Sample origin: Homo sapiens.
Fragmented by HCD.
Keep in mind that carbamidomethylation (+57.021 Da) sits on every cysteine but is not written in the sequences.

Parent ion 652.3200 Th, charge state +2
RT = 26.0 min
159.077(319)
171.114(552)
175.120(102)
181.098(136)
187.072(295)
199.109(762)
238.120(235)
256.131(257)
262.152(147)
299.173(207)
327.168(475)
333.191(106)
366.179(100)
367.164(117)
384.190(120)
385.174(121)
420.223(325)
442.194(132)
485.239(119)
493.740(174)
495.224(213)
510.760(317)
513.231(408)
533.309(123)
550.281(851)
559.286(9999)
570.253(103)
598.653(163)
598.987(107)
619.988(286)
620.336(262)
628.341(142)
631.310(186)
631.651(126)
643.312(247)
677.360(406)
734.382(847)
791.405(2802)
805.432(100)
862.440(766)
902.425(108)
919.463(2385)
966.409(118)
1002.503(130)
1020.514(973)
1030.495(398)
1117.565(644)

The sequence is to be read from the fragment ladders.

Precursor m/z 652.3200, charge 2+, neutral mass 1302.625 Da.

y ions: C-terminus first, starting mass water plus a proton (19.018):
y1 175.120: +156.102 = R
y2 262.152: +87.032 = S
y3 333.191: +71.039 = A
y4 420.223: +87.032 = S
y5 533.309: +113.086 = L/I
y6 620.336: +87.027 = S
y7 677.360: +57.024 = G
y8 734.382: +57.022 = G
y9 791.405: +57.023 = G
y10 862.440: +71.035 = A
y11 919.463: +57.023 = G
y12 1020.514: +101.051 = T
y13 1117.565: +97.051 = P
From the final y ion to the whole peptide (MH+): 186.07 = possibly W, or A + D, or E + G (order not shown)

b series (read from the N-terminus; start 1.007, a proton):
b 187.072: +186.065 = possibly W, or A + D, or E + G (order not shown)
b 385.174: +198.102 = possibly P + T (order not shown)
b 442.194: +57.020 = G
b 513.231: +71.037 = A
b 570.253: +57.022 = G

Result: (186.065 Da)PTGAGGGSLSASR, incomplete where a mass is shown. L is written for L/I.

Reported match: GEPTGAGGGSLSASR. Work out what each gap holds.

186.065 Da is GE, whose residues add up to 186.064.
The whole peptide comes to 1302.616 Da, against 1302.625 measured.

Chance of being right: 99%
Peaks accounted for:
a2+ 159.077
int. PT-CO 171.114
y1+ 175.120
int. PT-H2O 181.098
b2+ 187.072
int. PT 199.109
a3+ 256.131
y2+ 262.152
int. PTGA 327.168
y3+ 333.191
b4-H2O+ 367.164
int. PTGAG 384.190
b4+ 385.174
y4+ 420.223
b5+ 442.194
a6+ 485.239
b6-H2O+ 495.224
y12++ 510.760
b6+ 513.231
y5+ 533.309
y13-H2O++ 550.281
y13++ 559.286
b7+ 570.253
y6+ 620.336
precursor-H2O++ 643.312
y7+ 677.360
y8+ 734.382
y9+ 791.405
y10+ 862.440
y11+ 919.463
y12-H2O+ 1002.503
y12+ 1020.514
y13+ 1117.565